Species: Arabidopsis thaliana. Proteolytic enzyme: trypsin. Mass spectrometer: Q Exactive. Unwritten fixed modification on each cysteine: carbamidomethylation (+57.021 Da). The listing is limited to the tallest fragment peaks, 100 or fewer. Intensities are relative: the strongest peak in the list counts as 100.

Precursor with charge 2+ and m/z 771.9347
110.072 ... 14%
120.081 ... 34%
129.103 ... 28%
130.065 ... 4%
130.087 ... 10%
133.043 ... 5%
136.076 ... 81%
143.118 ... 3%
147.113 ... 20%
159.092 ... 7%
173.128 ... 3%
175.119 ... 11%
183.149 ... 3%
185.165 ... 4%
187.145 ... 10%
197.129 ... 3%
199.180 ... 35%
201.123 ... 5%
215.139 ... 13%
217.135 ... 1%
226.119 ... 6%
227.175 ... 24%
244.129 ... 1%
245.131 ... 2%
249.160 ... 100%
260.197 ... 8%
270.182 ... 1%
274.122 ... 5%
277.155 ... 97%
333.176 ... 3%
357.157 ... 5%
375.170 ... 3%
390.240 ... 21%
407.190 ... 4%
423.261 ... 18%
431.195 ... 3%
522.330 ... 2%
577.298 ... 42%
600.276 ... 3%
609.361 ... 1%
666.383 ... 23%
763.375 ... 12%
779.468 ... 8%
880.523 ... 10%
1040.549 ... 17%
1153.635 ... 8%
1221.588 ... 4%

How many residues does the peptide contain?
It has 13 residues.

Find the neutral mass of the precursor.
1541.855 Da, i.e. (m/z − 1.00728) × 2.

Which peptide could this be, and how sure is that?
LYLLCTIGSVYIK, high

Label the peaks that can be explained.
129.103 -> y1-H2O | 130.087 -> y1-NH3 | 133.043 -> immonium C(cam) | 136.076 -> immonium Y | 147.113 -> y1 | 187.145 -> int(TI-CO) | 197.129 -> int(TI-H2O) | 199.180 -> int(LL-CO) | 215.139 -> int(TI) | 226.119 -> int(GSV-H2O) | 227.175 -> int(LL) | 244.129 -> int(GSV) | 249.160 -> a2 | 260.197 -> y2 | 274.122 -> int(LC) | 277.155 -> b2 | 357.157 -> int(LCT-H2O) | 375.170 -> int(LCT) | 390.240 -> b3 | 423.261 -> y3 | 522.330 -> y4 | 609.361 -> y5 | 666.383 -> y6 | 779.468 -> y7 | 880.523 -> y8 | 1040.549 -> y9 | 1153.635 -> y10

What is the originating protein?
Vacuolar protein sorting-associated protein 35C (VPS35C, A8R7K9), residues 102 to 114; the same sequence is also encoded elsewhere (other genes: 2).